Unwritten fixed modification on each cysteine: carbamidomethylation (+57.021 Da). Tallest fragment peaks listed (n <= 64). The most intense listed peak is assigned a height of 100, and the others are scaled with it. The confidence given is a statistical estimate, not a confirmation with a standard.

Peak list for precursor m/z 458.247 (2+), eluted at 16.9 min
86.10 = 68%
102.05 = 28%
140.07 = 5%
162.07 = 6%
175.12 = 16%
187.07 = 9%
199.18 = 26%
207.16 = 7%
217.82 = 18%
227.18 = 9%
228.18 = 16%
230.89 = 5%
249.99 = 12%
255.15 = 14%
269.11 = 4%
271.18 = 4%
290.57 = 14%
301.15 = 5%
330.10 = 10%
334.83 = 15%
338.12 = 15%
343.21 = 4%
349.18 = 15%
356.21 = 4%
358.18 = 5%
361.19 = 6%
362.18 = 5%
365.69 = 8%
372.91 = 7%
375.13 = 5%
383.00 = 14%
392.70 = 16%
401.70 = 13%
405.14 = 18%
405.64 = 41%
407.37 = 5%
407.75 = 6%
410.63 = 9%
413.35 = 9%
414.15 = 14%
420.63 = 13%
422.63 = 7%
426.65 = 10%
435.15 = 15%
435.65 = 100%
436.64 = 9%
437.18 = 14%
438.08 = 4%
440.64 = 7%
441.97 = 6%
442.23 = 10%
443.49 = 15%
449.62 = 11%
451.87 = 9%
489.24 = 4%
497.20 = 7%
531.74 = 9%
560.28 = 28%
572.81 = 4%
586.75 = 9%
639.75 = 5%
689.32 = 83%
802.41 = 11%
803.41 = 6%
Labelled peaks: y1 = 175.12, y3 = 361.19, y4 = 489.24, y5 = 560.28, y6 = 689.32, y7 = 802.41, y7++ = 401.70, b2 = 227.18, b3 = 356.21, y7-H2O++ = 392.70, a2 = 199.18, int(LEAQ) = 442.23, L/I immonium = 86.10, E immonium = 102.05
Assignment: ILEAQGER
Posterior probability: 0.99
Not ruled out: nothing close
Species: Haloferax mediterranei | Precursor neutral mass: 914.479 Da

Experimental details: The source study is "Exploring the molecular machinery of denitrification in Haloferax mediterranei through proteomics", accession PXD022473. The sample was obtained from Haloferax mediterranei ATCC 33500. The sample: strain: R-4 (ATCC 33500); material: membrane fraction (detergent micelles); genotype: wild type; treatment: anaerobic with 50 mM nitrate (denitrifying); time: 6 days anaerobic incubation; medium: 20% salt water with 0.5% yeast extract; extract: Triton X-100 solubilised membrane proteins; method: reversed-phase peptide LC, positive ESI QTOF, Auto MS/MS. Enzyme: trypsin. Dissociation method: CID.